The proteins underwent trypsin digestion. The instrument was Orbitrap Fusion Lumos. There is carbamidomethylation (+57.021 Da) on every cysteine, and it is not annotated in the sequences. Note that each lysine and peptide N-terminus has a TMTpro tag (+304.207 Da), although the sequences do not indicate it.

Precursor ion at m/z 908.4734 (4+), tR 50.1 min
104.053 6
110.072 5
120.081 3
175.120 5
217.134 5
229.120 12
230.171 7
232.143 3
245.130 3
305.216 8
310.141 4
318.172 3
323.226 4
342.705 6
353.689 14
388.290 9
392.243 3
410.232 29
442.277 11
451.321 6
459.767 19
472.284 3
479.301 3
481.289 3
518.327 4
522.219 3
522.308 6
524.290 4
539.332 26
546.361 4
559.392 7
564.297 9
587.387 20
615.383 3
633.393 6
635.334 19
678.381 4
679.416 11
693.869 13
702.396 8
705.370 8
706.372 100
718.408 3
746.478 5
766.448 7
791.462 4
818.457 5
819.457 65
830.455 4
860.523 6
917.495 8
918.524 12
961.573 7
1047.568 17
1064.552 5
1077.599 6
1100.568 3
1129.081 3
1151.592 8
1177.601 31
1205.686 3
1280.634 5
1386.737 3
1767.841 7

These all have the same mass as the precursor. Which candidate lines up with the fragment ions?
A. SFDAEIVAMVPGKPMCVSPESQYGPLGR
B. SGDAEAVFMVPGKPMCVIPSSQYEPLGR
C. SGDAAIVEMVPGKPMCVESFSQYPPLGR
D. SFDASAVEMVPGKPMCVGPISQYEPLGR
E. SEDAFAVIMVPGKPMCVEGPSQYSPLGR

Option: C; peptide: SGDAAIVEMVPGKPMCVESFSQYPPLGR.

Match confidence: high
Identified fragments:
m/z 104.053: imm. M
m/z 120.081: imm. F
m/z 175.120: y(1)
m/z 229.120: VE internal
m/z 232.143: y(2)
m/z 305.216: tag ion
m/z 442.277: y(4)
m/z 522.308: y(5)-NH3
m/z 539.332: y(5)
m/z 564.297: b(3)
m/z 587.387: PGK internal
m/z 635.334: b(4)
m/z 678.381: a(5)
m/z 702.396: y(6)
m/z 706.372: b(5)
m/z 791.462: a(6)
m/z 819.457: b(6)
m/z 830.455: y(7)
m/z 917.495: y(8)
m/z 918.524: b(7)
m/z 1047.568: b(8)
m/z 1064.552: y(9)
m/z 1100.568: y(16)++
m/z 1129.081: y(17)++
m/z 1151.592: y(10)
m/z 1177.601: y(18)++
m/z 1280.634: y(11)
m/z 1767.841: y(15)
Likely co-fragmented peptide: AVASLNTPFMPPDPDVSPMK [z=3] - y(1) 451.321, b(3) 546.361, b(4) 633.393, y(3) 679.416, b(5) 746.478, y(4) 766.448, b(6) 860.523, b(7) 961.573, y(7) 1077.599, b(9) 1205.686, y(10) 1386.737